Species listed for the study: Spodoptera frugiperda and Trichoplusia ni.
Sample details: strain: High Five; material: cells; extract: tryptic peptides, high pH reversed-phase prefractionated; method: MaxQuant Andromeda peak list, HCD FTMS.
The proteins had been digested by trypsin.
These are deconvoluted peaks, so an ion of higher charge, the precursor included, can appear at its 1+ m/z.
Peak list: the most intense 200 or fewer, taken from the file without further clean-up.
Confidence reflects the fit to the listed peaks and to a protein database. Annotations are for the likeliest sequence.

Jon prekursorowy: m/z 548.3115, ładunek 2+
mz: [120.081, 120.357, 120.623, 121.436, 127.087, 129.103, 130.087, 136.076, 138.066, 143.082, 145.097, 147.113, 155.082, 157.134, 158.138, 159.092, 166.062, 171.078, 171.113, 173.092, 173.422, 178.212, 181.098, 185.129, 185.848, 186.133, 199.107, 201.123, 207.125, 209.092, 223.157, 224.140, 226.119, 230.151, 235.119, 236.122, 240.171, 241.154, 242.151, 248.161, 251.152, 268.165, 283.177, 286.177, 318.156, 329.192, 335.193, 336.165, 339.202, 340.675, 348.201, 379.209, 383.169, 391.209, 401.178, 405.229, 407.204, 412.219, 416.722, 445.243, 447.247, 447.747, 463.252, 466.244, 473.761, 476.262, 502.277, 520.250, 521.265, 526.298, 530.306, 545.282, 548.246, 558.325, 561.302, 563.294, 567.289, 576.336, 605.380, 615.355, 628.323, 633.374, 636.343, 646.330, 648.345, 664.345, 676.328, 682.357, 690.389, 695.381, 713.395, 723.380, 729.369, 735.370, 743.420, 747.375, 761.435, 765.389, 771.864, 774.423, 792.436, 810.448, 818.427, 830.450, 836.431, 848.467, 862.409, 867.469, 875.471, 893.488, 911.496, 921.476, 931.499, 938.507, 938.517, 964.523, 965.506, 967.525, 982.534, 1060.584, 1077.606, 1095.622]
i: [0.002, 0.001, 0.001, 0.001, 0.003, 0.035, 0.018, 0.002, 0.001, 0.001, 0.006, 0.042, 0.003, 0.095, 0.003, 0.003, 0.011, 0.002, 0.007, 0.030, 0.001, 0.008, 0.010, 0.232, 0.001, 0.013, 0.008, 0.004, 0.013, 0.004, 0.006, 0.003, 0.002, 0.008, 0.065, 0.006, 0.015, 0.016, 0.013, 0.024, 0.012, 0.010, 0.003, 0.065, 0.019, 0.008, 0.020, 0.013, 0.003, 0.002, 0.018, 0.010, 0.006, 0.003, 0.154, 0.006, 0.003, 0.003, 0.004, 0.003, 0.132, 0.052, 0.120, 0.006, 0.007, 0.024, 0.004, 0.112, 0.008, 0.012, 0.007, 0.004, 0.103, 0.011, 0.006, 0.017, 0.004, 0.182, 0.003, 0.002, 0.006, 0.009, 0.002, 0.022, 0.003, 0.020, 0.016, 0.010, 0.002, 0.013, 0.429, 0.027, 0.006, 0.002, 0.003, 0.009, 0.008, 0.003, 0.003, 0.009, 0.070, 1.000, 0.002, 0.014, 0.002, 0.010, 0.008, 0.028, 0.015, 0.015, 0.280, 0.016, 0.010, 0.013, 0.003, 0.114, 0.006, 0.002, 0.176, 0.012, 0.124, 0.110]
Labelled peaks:
147.113 → y1
248.161 → y2
335.193 → y3
463.252 → y5
576.336 → y6
713.395 → y7
810.448 → y8
911.496 → y9
982.534 → y10
185.129 → b2
286.177 → b3
633.374 → b6
690.389 → b7
761.435 → b8
848.467 → b9
129.103 → y1-H2O
130.087 → y1-NH3
230.151 → y2-H2O
445.243 → y5-H2O
558.325 → y6-H2O
695.381 → y7-H2O
792.436 → y8-H2O
893.488 → y9-H2O
447.247 → y9-H2O²⁺
964.523 → y10-H2O
965.506 → y10-NH3
268.165 → b3-H2O
502.277 → b5-H2O
743.420 → b8-H2O
830.450 → b9-H2O
931.499 → b10-H2O
157.134 → a2
605.380 → a6
1095.622 → prec
145.097 → int(AT-CO)
155.082 → int(AT-H2O)
171.113 → int(LG)
173.092 → int(AT)
181.098 → int(TP-H2O)
199.107 → int(TP)
207.125 → int(PH-CO)
223.157 → int(HL-CO)
235.119 → int(PH)
242.151 → int(LGA)
251.152 → int(HL)
318.156 → int(TPH-H2O)
336.165 → int(TPH)
379.209 → int(HLGA)
407.204 → int(ATPH)
476.262 → int(PHLGA)
563.294 → int(PHLGAS)
158.138 → a2 isotope
186.133 → b2 isotope
236.122 → int(PH) isotope
447.747 → y9-H2O²⁺ isotope
Possible identities: {"IATPHLGASTK": 0.99}
PTMs: none
Chemical formula: C48H82N14O15
Precursor error: +0.0 ppm
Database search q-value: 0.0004
Precursor neutral mass: 1094.608 Da
Residues the ladder does not order: none